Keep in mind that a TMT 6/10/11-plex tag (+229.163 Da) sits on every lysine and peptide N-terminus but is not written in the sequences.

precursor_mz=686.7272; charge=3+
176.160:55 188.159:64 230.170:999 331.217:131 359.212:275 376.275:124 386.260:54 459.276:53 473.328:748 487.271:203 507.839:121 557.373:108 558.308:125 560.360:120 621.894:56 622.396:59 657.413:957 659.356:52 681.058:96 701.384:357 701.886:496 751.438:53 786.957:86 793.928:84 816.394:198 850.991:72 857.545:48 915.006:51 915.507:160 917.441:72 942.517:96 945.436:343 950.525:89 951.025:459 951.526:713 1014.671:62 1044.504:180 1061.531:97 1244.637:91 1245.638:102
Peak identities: {"tag ion": 230.17, "y4+": 657.41, "y2+": 473.33, "b8++ isotope": 701.89, "b8++": 701.38, "b6+": 945.44, "b1+": 359.21, "b2+": 487.27, "b5+": 816.39, "b7+": 1044.50, "a1+": 331.22, "b3+": 558.31, "y1+": 376.28, "y5++": 507.84, "y3+": 560.36, "y6++": 557.37, "parent-NH3+++": 681.06, "a6+": 917.44, "y5+": 1014.67, "y7++ isotope": 622.40, "y7++": 621.89, "a2+": 459.28}
Best match: EQAEEEVKPSPK (prob. 99%)
Theoretical neutral mass: 2057.1613 Da
Mass error: -0.8 ppm
Intensity explained: 71%
Bonds covered: 10 of 11
Precursor neutral mass: 2057.160 Da

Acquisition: Sampled organism(s): Drosophila melanogaster. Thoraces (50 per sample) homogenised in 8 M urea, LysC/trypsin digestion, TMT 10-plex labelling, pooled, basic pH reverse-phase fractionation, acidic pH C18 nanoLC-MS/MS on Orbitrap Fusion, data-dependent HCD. Experimental condition: run type: fraction series; strain: w1118; material: thorax (skeletal muscle), male; mixed conditions: age 1 week and 8 weeks; fraction: 2. The enzyme used for digestion was trypsin. Spectra from Orbitrap Fusion, fragmentation method HCD.